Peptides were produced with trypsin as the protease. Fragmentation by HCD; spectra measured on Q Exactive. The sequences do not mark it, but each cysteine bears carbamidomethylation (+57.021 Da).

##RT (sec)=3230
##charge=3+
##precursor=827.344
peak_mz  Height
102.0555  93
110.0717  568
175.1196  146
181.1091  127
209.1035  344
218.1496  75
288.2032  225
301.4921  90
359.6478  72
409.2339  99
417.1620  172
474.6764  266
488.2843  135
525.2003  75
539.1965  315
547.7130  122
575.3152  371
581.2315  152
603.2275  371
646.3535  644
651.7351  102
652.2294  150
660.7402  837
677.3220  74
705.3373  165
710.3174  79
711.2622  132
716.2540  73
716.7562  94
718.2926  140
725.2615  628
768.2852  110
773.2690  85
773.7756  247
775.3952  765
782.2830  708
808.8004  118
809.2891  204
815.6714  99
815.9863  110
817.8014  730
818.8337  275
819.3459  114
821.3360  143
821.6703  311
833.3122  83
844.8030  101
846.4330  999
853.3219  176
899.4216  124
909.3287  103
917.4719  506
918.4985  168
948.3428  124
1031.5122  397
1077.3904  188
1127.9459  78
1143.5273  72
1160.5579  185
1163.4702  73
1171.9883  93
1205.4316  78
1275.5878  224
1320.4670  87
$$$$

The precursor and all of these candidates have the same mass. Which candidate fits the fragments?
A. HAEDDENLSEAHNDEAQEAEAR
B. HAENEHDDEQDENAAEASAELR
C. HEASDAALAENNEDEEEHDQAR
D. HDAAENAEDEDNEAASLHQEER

Selected: B, HAENEHDDEQDENAAEASAELR. Match counts for b and y ions: 3 for A, 29 for B, 2 for C and 2 for D.

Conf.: 0.99
Annotated peaks: y8 at 846.4330; b11++ at 660.7402; y7 at 775.3952; b14++ at 817.8014; b13++ at 782.2830; y6 at 646.3535; b12++ at 725.2615; imm H at 110.0717; y9 at 917.4719; y10 at 1031.5122; b10++ at 603.2275; y5 at 575.3152; b2 at 209.1035; b9++ at 539.1965; parent-NH3+++ at 821.6703; b8++ at 474.6764; b13-NH3++ at 773.7756; y2 at 288.2032; y12 at 1275.5878; b14-NH3++ at 809.2891; b9 at 1077.3904; y11 at 1160.5579; b15++ at 853.3219; b7++ at 417.1620; b5 at 581.2315; b11-NH3++ at 652.2294; y1 at 175.1196; parent-H2O+++ at 821.3360; b6 at 718.2926; y4 at 488.2843; a2 at 181.1091; b8 at 948.3428; b14-H2O++ at 808.8004; b16-NH3++ at 909.3287; b11-H2O++ at 651.7351; b15-NH3++ at 844.8030; b12-NH3++ at 716.7562; imm E at 102.0555; y21++ at 1171.9883; b11 at 1320.4670; b13-H2O++ at 773.2690; b7 at 833.3122; y20-NH3++ at 1127.9459; b12-H2O++ at 716.2540; y21-NH3++ at 1163.4702; b6++ at 359.6478; y11-NH3 at 1143.5273